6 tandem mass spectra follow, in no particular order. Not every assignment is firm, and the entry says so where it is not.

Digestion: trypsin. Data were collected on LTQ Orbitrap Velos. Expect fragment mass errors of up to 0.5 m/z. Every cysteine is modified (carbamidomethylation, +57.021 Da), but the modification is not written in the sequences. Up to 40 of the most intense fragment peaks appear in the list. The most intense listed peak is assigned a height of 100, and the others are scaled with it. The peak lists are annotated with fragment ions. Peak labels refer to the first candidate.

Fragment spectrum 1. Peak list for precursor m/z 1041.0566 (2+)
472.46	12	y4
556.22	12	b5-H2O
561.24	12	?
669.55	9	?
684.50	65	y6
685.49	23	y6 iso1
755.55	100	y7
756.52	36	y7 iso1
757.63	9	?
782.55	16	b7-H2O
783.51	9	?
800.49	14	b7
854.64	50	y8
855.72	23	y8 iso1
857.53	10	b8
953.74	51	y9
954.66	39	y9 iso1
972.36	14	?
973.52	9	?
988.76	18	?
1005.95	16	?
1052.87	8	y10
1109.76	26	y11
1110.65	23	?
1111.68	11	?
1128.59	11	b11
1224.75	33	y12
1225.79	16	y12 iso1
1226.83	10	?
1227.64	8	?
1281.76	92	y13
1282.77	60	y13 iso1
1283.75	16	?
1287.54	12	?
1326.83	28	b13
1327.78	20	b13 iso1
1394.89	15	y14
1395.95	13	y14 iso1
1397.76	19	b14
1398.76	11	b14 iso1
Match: EGVQCLIGN[Deamidated]GVVVAPDALLR (confidence 99%)

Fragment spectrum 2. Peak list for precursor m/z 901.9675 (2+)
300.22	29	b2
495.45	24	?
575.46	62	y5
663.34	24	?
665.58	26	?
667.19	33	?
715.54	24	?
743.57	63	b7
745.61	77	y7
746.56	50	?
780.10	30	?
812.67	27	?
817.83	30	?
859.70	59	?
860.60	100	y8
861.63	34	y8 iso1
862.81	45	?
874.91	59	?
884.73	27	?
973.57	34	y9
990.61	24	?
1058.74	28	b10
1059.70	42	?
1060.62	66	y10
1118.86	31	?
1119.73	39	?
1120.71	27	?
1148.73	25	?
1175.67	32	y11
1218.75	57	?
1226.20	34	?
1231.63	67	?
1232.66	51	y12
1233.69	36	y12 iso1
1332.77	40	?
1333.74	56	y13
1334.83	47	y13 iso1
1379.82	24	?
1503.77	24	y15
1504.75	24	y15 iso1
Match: IWGLTGDSLN[Deamidated]GLTDALR (confidence 98%)

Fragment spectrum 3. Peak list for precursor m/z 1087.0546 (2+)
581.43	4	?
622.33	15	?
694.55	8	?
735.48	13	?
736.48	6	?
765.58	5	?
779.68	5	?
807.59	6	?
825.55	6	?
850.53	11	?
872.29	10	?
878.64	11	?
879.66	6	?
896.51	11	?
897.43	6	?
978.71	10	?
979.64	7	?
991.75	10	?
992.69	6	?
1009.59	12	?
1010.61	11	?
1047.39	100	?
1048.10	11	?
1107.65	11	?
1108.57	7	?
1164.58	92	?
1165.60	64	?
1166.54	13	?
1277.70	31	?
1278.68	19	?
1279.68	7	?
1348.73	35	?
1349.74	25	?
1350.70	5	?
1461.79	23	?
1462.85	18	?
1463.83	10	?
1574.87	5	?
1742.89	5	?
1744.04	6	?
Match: not identified

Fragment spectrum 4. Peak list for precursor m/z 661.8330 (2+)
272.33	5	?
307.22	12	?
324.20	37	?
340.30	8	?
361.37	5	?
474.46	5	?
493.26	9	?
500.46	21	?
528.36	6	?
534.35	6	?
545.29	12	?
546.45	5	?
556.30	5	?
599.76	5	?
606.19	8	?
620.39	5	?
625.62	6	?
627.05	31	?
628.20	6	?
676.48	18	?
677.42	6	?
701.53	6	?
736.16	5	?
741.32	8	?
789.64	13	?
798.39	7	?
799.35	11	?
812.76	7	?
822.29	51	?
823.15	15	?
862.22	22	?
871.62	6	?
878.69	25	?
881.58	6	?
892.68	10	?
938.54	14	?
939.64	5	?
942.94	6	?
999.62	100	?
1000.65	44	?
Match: not identified

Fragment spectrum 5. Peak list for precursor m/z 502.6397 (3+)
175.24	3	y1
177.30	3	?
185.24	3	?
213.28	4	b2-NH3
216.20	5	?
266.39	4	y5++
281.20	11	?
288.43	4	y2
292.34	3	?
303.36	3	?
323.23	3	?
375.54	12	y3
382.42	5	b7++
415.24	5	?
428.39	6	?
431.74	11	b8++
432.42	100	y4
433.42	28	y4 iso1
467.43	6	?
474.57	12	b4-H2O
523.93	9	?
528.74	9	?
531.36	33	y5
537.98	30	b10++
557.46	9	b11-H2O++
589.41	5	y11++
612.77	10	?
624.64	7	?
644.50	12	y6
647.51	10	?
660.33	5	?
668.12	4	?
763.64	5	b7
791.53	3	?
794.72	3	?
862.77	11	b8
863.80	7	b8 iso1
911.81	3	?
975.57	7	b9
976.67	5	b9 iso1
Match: SK[Methyl]VYTVAVLVGSLR (confidence 75%)

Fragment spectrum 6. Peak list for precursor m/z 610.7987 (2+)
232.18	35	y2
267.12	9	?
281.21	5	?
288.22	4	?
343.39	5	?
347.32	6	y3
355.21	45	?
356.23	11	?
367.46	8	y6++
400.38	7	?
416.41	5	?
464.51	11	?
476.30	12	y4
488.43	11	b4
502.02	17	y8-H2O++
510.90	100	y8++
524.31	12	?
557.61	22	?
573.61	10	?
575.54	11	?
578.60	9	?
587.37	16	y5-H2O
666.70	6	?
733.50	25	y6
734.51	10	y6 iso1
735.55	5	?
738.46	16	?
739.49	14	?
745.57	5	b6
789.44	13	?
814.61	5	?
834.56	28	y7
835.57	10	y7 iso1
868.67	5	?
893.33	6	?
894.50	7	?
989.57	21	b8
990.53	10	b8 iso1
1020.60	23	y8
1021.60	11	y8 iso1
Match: TVWTKD[Methyl]EDGR (confidence 70%); TVWTK[Methyl]DEDGR (confidence 15%)
The doubt is over which residue is modified.